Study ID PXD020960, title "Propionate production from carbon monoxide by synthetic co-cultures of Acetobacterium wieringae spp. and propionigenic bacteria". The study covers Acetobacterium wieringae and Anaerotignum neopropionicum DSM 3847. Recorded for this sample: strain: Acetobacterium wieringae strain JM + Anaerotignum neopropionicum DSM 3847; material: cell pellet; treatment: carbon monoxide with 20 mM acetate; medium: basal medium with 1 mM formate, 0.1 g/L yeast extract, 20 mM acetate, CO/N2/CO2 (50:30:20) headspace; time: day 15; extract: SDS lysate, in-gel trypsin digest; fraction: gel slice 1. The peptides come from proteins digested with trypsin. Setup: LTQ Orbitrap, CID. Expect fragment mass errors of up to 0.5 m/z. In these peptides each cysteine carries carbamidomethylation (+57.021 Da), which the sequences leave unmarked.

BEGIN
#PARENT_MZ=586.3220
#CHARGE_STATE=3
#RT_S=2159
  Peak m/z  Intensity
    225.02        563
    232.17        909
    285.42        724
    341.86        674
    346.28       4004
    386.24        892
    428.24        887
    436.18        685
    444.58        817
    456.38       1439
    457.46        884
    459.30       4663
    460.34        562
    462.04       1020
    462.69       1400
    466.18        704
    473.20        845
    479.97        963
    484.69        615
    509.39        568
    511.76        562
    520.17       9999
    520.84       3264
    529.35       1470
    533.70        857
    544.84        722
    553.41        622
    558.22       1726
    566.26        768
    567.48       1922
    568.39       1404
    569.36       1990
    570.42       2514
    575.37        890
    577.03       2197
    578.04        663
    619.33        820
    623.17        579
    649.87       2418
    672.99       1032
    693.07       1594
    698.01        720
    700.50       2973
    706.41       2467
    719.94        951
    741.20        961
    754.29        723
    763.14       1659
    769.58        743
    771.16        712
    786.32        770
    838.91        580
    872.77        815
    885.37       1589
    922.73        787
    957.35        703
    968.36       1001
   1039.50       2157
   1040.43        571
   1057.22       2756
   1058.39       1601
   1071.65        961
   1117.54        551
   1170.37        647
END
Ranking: {"TLNQTDLVTAIQINGR": "firm, 99%"}
PTMs: none | Calculated mass: 1755.9479 Da | Precursor error: -2.1 ppm | Share of listed intensity explained: 45% | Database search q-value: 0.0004 | Species: Anaerotignum neopropionicum
Annotated peaks: y2 at 232.17, y3 at 346.28, y4 at 459.30, y6 at 700.50, y7++ at 386.24, b5 at 558.22, b7 at 786.32, b8 at 885.37, b10++ at 529.35, b12++ at 649.87, y5-H2O at 569.36, b9-H2O at 968.36, b9-H2O++ at 484.69, b10-H2O at 1039.50, b10-H2O++ at 520.17, b11-H2O++ at 577.03, y4 isotope at 460.34